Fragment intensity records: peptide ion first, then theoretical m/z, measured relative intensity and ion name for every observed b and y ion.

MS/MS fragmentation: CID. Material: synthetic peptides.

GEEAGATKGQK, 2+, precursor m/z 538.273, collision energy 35
187.071 / 22 = b2, 275.171 / 11 = y2,
281.171 / 9 = y5²⁺, 316.114 / 11 = b3,
332.193 / 17 = y3, 372.680 / 16 = b8²⁺,
380.719 / 21 = y8²⁺, 387.151 / 9 = b4,
444.173 / 15 = b5, 445.241 / 36 = y9²⁺,
509.762 / 13 = y10²⁺, 515.210 / 37 = b6,
561.336 / 14 = y5, 689.394 / 100 = y7,
744.352 / 7 = b8, 760.431 / 41 = y8,
929.432 / 26 = b10

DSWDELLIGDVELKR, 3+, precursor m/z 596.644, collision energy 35
175.119 / 2 = y1, 203.066 / 4 = b2,
208.653 / 1 = y3²⁺, 273.174 / 1 = y4²⁺,
303.214 / 1 = y2, 322.708 / 1 = y5²⁺,
380.222 / 2 = y6²⁺, 389.146 / 2 = b3,
408.732 / 9 = y7²⁺, 416.298 / 1 = y3,
465.274 / 11 = y8²⁺, 504.173 / 2 = b4,
521.816 / 14 = y9²⁺, 545.341 / 1 = y4,
578.358 / 10 = y10²⁺, 633.215 / 1 = b5,
642.880 / 10 = y11²⁺, 644.409 / 1 = y5,
700.393 / 50 = y12²⁺, 746.299 / 1 = b6,
759.436 / 1 = y6, 793.433 / 100 = y13²⁺,
807.406 / 1 = b14²⁺, 816.457 / 1 = y7,
836.949 / 1 = y14²⁺, 859.383 / 1 = b7,
929.541 / 1 = y8, 972.467 / 1 = b8,
1029.489 / 1 = b9, 1042.625 / 1 = y9,
1144.516 / 1 = b10, 1284.752 / 1 = y11,
1399.779 / 1 = y12

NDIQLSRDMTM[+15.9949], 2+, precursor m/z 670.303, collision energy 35
230.077 / 5 = b2, 267.101 / 38 = y2,
335.138 / 1 = y5²⁺, 343.161 / 64 = b3,
398.141 / 6 = y3, 414.222 / 1 = b7²⁺,
471.220 / 17 = b4, 513.168 / 15 = y4,
555.768 / 24 = y9²⁺, 584.304 / 51 = b5,
587.780 / 27 = b10²⁺, 613.281 / 6 = y10²⁺,
756.302 / 100 = y6, 827.437 / 31 = b7,
869.386 / 70 = y7, 942.464 / 15 = b8,
997.444 / 70 = y8, 1073.504 / 77 = b9,
1110.528 / 12 = y9, 1174.552 / 71 = b10,
1225.555 / 1 = y10

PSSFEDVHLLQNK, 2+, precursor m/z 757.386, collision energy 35
261.156 / 24 = y2, 272.124 / 5 = b3,
389.214 / 25 = y3, 419.193 / 7 = b4,
426.259 / 4 = y7²⁺, 450.198 / 5 = b8²⁺,
502.298 / 88 = y4, 548.235 / 41 = b5,
548.293 / 41 = y9²⁺, 563.282 / 7 = b10²⁺,
615.382 / 72 = y5, 621.828 / 11 = y10²⁺,
627.312 / 38 = b11²⁺, 663.262 / 72 = b6,
665.344 / 100 = y11²⁺, 684.333 / 37 = b12²⁺,
708.859 / 73 = y12²⁺, 752.441 / 11 = y6,
762.330 / 3 = b7, 851.510 / 83 = y7,
899.389 / 63 = b8, 966.537 / 67 = y8,
1012.473 / 81 = b9, 1095.579 / 47 = y9,
1125.557 / 84 = b10, 1242.648 / 24 = y10,
1253.616 / 55 = b11, 1329.680 / 17 = y11,
1367.659 / 13 = b12, 1416.712 / 6 = y12

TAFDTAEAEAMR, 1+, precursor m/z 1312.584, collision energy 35
377.197 / 3 = y3, 435.187 / 1 = b4,
506.239 / 1 = y4, 536.235 / 1 = b5,
577.276 / 18 = y5, 607.272 / 1 = b6,
706.319 / 1 = y6, 736.315 / 2 = b7,
777.356 / 4 = y7, 807.352 / 1 = b8,
878.404 / 100 = y8, 936.395 / 2 = b9,
993.431 / 7 = y9, 1007.432 / 2 = b10,
1138.472 / 1 = b11, 1140.499 / 3 = y10,
1211.536 / 1 = y11

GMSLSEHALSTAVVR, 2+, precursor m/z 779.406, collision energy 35
274.187 / 4 = y2, 276.101 / 6 = b3,
373.232 / 5 = y7²⁺, 373.256 / 5 = y3,
389.185 / 1 = b4, 407.182 / 1 = b8²⁺,
444.293 / 10 = y4, 463.724 / 1 = b9²⁺,
476.217 / 3 = b5, 477.280 / 12 = y9²⁺,
507.240 / 1 = b10²⁺, 541.801 / 5 = y10²⁺,
545.341 / 17 = y5, 585.317 / 14 = y11²⁺,
593.282 / 1 = b12²⁺, 605.260 / 4 = b6,
632.373 / 60 = y6, 641.859 / 15 = y12²⁺,
642.816 / 6 = b13²⁺, 685.375 / 79 = y13²⁺,
692.350 / 2 = b14²⁺, 742.319 / 34 = b7,
745.457 / 80 = y7, 750.896 / 14 = y14²⁺,
813.356 / 40 = b8, 816.494 / 87 = y8,
926.440 / 32 = b9, 953.553 / 100 = y9,
1013.472 / 14 = b10, 1082.595 / 41 = y10,
1114.520 / 5 = b11, 1169.627 / 45 = y11,
1185.557 / 6 = b12, 1282.711 / 6 = y12,
1284.625 / 12 = b13, 1369.743 / 5 = y13,
1383.694 / 21 = b14, 1500.784 / 1 = y14

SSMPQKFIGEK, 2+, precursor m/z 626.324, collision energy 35
175.071 / 1 = b2, 276.155 / 1 = y2,
297.168 / 1 = y5²⁺, 306.112 / 1 = b3,
330.163 / 1 = b6²⁺, 333.177 / 12 = y3,
403.165 / 1 = b4, 425.245 / 1 = y7²⁺,
446.261 / 7 = y4, 460.239 / 1 = b8²⁺,
473.771 / 100 = y8²⁺, 488.750 / 2 = b9²⁺,
531.223 / 3 = b5, 539.292 / 44 = y9²⁺,
582.808 / 6 = y10²⁺, 593.329 / 14 = y5,
659.318 / 1 = b6, 721.424 / 13 = y6,
806.387 / 4 = b7, 849.483 / 5 = y7,
919.471 / 8 = b8, 946.536 / 64 = y8,
976.492 / 2 = b9, 1077.576 / 3 = y9,
1105.535 / 7 = b10, 1164.608 / 1 = y10

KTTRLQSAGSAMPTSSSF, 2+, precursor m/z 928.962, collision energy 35
331.198 / 1 = b3, 340.150 / 1 = y3,
427.182 / 1 = y4, 472.270 / 1 = b9²⁺,
487.299 / 2 = b4, 515.786 / 1 = b10²⁺,
528.230 / 1 = y5, 551.304 / 1 = b11²⁺,
600.383 / 4 = b5, 616.824 / 3 = b12²⁺,
625.283 / 57 = y6, 665.351 / 1 = b13²⁺,
715.875 / 5 = b14²⁺, 728.441 / 14 = b6,
756.323 / 15 = y7, 759.391 / 6 = b15²⁺,
763.867 / 8 = y15²⁺, 802.907 / 8 = b16²⁺,
814.391 / 1 = y16²⁺, 815.473 / 4 = b7,
827.360 / 2 = y8, 846.423 / 11 = b17²⁺,
864.915 / 6 = y17²⁺, 886.510 / 13 = b8,
914.392 / 3 = y9, 943.532 / 5 = b9,
971.414 / 4 = y10, 1030.564 / 4 = b10,
1042.451 / 2 = y11, 1101.601 / 20 = b11,
1129.483 / 5 = y12, 1232.642 / 100 = b12,
1257.542 / 2 = y13, 1329.694 / 1 = b13,
1370.626 / 1 = y14, 1430.742 / 1 = b14,
1517.774 / 1 = b15, 1526.727 / 1 = y15,
1604.806 / 1 = b16, 1627.774 / 2 = y16,
1691.838 / 1 = b17, 1728.822 / 2 = y17

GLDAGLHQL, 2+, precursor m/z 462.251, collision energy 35
132.102 / 1 = y1, 171.113 / 31 = b2,
260.160 / 6 = y2, 284.166 / 1 = y5²⁺,
286.140 / 33 = b3, 332.674 / 1 = b7²⁺,
357.177 / 46 = b4, 377.198 / 14 = y7²⁺,
397.219 / 85 = y3, 414.198 / 21 = b5,
433.740 / 6 = y8²⁺, 510.303 / 29 = y4,
527.282 / 50 = b6, 567.325 / 86 = y5,
638.362 / 37 = y6, 664.341 / 13 = b7,
753.389 / 100 = y7, 792.400 / 10 = b8

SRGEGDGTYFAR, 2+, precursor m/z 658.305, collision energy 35
244.140 / 5 = b2, 246.156 / 1 = y2,
301.162 / 1 = b3, 301.630 / 1 = b6²⁺,
330.141 / 1 = b7²⁺, 380.665 / 1 = b8²⁺,
393.224 / 3 = y3, 430.204 / 13 = b4,
462.196 / 1 = b9²⁺, 487.226 / 1 = b5,
508.228 / 1 = y9²⁺, 535.731 / 1 = b10²⁺,
536.738 / 1 = y10²⁺, 556.288 / 4 = y4,
602.253 / 90 = b6, 614.789 / 2 = y11²⁺,
714.357 / 100 = y6, 760.322 / 3 = b8,
829.384 / 3 = y7, 886.405 / 21 = y8,
923.385 / 10 = b9, 1015.448 / 3 = y9,
1070.454 / 7 = b10, 1072.469 / 21 = y10,
1141.491 / 10 = b11, 1228.571 / 1 = y11